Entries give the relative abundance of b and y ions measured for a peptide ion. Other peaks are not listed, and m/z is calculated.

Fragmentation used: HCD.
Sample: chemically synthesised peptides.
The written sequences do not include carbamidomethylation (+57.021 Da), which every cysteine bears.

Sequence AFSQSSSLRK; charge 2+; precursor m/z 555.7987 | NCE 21
147.113 <60> [y1]; 219.113 <250> [b2]; 303.214 <30> [y2]; 306.145 <80> [b3]; 403.230 <100> [y7++]; 416.298 <20> [y3]
434.203 <40> [b4]; 446.746 <999> [y8++]; 482.746 <50> [b9++]; 520.280 <220> [y9++]; 521.235 <50> [b5]; 590.362 <170> [y5]
608.267 <20> [b6]; 677.394 <330> [y6]; 805.453 <90> [y7]; 892.485 <340> [y8]; 964.485 <80> [b9]

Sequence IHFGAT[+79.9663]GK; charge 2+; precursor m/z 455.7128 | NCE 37
147.113 <200> [y1]; 204.134 <200> [y2]; 251.150 <999> [b2]; 398.219 <210> [b3]; 399.171 <10> [y7++]; 513.207 <30> [y5]
526.277 <50> [b5]; 660.275 <50> [y6]

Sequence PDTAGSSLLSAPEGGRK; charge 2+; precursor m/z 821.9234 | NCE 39
147.113 <50> [y1]; 213.087 <999> [b2]; 314.135 <689> [b3]; 385.172 <110> [b4]; 417.257 <440> [y4]; 442.193 <80> [b5]
529.225 <50> [b6]; 546.299 <40> [y5]; 616.257 <40> [b7]; 643.352 <699> [y6]; 714.389 <400> [y7]; 801.421 <969> [y8]
914.505 <779> [y9]; 1027.589 <340> [y10]; 1114.621 <450> [y11]; 1201.654 <400> [y12]; 1258.675 <709> [y13]; 1329.712 <280> [y14]
1430.760 <160> [y15]; 1545.787 <130> [y16]

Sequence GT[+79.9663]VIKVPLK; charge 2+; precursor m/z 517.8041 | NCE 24
147.113 <579> [y1]; 239.043 <50> [b2]; 260.197 <40> [y2]; 357.250 <579> [y3]; 398.786 <360> [y7++]; 451.195 <130> [b4]
456.318 <350> [y4]; 579.290 <50> [b5]; 584.413 <589> [y5]; 678.359 <210> [b6]; 697.497 <999> [y6]; 796.565 <130> [y7]
888.495 <160> [b8]

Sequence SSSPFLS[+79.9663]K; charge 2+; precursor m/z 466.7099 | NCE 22
147.113 <50> [y1]; 175.071 <599> [b2]; 262.103 <80> [b3]; 314.111 <60> [y2]; 336.162 <110> [y5++]; 379.678 <250> [y6++]
423.194 <40> [y7++]; 506.225 <10> [b5]; 671.316 <999> [y5]; 758.348 <669> [y6]; 845.380 <90> [y7]

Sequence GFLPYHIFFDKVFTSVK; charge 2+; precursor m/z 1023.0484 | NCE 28
147.113 <60> [y1]; 205.097 <90> [b2]; 318.181 <60> [b3]; 434.261 <100> [y4]; 581.329 <110> [y5]; 680.398 <90> [y6]
715.356 <130> [b6]; 734.403 <190> [y12++]; 808.493 <110> [y7]; 828.440 <200> [b7]; 864.461 <999> [y14++]; 921.003 <160> [y15++]
975.509 <100> [b8]; 1070.588 <90> [y9]; 1217.656 <280> [y10]; 1237.604 <70> [b10]; 1330.741 <130> [y11]; 1467.799 <100> [y12]
1712.884 <60> [b14]; 1727.916 <140> [y14]

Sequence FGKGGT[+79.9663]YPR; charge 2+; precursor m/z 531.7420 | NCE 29
175.119 <180> [y1]; 205.097 <150> [b2]; 272.172 <589> [y2]; 333.192 <320> [b3]; 390.214 <170> [b4]; 429.697 <789> [y7++]
435.235 <759> [y3]; 447.235 <90> [b5]; 458.208 <999> [y8++]; 730.292 <839> [y6]; 858.387 <140> [y7]; 915.408 <160> [y8]